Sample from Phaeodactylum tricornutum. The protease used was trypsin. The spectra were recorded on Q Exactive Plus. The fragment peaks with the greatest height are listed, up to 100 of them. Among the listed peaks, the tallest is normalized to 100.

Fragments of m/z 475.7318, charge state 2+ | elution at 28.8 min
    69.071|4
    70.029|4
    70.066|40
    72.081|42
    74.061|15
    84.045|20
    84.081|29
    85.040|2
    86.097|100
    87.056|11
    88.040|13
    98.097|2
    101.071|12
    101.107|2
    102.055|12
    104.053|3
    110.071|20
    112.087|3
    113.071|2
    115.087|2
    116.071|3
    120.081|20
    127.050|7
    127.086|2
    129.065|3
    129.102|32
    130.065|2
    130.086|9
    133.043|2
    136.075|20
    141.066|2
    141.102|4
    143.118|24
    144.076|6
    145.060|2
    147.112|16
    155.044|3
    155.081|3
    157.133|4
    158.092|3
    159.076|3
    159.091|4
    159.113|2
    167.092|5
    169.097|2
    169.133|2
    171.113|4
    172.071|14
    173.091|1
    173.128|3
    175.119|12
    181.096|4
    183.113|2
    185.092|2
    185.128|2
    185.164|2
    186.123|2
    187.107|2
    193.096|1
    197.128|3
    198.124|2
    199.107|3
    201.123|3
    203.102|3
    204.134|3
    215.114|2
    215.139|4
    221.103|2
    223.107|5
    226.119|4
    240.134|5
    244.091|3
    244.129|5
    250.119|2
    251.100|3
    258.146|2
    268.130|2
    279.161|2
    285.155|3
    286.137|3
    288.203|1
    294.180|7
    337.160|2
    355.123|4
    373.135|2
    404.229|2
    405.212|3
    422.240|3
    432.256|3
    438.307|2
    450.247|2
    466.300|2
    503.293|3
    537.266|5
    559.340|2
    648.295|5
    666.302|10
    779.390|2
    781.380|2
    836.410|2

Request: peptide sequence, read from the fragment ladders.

The precursor ion (m/z 475.7318, charge 2+) has a neutral mass of 949.449 Da.

y series, read from the C-terminus, beginning at water plus a proton (19.018):
y1 147.112: +128.094 = K
y2 294.180: +147.068 = F
y3 422.240: +128.060 = Q
y4 537.266: +115.026 = D
y5 666.302: +129.036 = E
y6 779.390: +113.088 = L/I
y7 836.410: +57.020 = G
MH+ minus the last y ion: 114.05 = N

Take a proton (1.007) as the start and read the b series from the N-terminus:
b2 172.071: +171.064 = possibly G + N (order not shown)
b3 285.155: +113.084 = L/I

The peptide NGIEDQFK is the match, with a theoretical mass of 949.451 Da. Telling L from I takes more than these masses.

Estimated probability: 99%
Fragment ions: imm(E-H2O) at 84.045, imm(K-NH3) at 84.081, imm(L/I) at 86.097, a1 at 87.056, imm(D) at 88.040, imm(Q) at 101.071, imm(K) at 101.107, imm(E) at 102.055, imm(F) at 120.081, y1-H2O at 129.102, y1-NH3 at 130.086, a2 at 144.076, y1 at 147.112, b2-NH3 at 155.044, b2 at 172.071, b3-NH3 at 268.130, b3 at 285.155, y2 at 294.180, int. EDQ-H2O at 355.123, int. EDQ at 373.135, y3-H2O at 404.229, y3-NH3 at 405.212, y3 at 422.240, y4 at 537.266, y5-H2O at 648.295, y5 at 666.302, y6 at 779.390, y7 at 836.410